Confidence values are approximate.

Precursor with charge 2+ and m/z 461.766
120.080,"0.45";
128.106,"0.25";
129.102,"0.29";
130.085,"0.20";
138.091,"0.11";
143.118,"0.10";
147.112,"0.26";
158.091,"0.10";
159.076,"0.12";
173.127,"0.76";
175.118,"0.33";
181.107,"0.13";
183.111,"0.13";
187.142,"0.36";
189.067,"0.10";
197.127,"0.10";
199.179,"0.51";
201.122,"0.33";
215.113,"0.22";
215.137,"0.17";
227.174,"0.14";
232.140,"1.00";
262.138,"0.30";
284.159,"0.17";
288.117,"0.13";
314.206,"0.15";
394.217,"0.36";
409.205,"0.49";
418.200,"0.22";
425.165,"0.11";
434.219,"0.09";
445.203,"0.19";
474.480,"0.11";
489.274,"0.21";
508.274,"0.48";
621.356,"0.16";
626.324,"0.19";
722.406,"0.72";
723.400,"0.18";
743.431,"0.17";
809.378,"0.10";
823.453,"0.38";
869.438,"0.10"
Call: VTTIVFDK (0.99)
Molecular formula: C43H71N9O13; Observed mass: 921.517 Da; Stretches of unproven order: none
Peaks accounted for:
120.08 → immonium F
129.10 → y1-18
130.09 → y1-17
147.11 → y1
173.13 → a2
183.11 → b2-18
187.14 → internal-TI-28
197.13 → internal-TI-18
201.12 → b2
215.14 → internal-TI
262.14 → y2
284.16 → b3-18
314.21 → internal-TIV
409.21 → y3
508.27 → y4
621.36 → y5
722.41 → y6
823.45 → y7

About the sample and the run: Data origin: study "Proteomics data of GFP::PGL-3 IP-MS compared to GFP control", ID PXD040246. The sample under study is from Caenorhabditis elegans. The sample: material: embryos; treatment: heat stress (26 °C); extract: GFP-Trap immunoprecipitation. Enzyme: trypsin. Instrument: Orbitrap Exploris 480 (fragmentation by HCD).